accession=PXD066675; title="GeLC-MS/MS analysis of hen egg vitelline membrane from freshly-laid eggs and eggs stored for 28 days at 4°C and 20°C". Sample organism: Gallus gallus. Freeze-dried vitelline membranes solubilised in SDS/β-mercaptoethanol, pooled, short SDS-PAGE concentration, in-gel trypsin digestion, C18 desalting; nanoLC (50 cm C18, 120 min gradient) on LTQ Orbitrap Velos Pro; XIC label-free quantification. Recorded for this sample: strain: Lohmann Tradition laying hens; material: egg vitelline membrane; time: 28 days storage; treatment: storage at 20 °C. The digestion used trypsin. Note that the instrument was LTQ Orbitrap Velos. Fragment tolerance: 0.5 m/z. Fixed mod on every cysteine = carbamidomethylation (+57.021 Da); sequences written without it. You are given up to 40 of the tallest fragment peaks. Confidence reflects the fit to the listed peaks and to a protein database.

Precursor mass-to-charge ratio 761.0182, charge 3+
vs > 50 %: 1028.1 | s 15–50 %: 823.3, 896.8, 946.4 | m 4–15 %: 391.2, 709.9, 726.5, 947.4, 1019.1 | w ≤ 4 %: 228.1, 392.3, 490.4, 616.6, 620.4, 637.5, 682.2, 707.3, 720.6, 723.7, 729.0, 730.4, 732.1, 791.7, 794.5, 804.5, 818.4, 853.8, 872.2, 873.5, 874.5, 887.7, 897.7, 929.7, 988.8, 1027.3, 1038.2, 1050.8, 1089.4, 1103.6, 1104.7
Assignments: b(3) 391.2; b(3)+i 392.3; b(4) 490.4; b(5) 637.5; y(13)^2 823.3; y(6) 873.5; y(6)+i 874.5; y(14)-18^2 887.7; y(14)^2 896.8; y(15)^2 946.4; y(8) 1103.6; y(8)+i 1104.7
Best match: NLYVFGAVWKTEDCYQCK
Chance of being right: 90%
Theoretical neutral mass: 2280.0344 Da
Backbone bonds with an ion: 5 of 17
Protein match: Chicken beta-microseminoprotein-like 3 (A0A8M0FGD4)
Location: 17-34
Precursor neutral mass: 2280.033 Da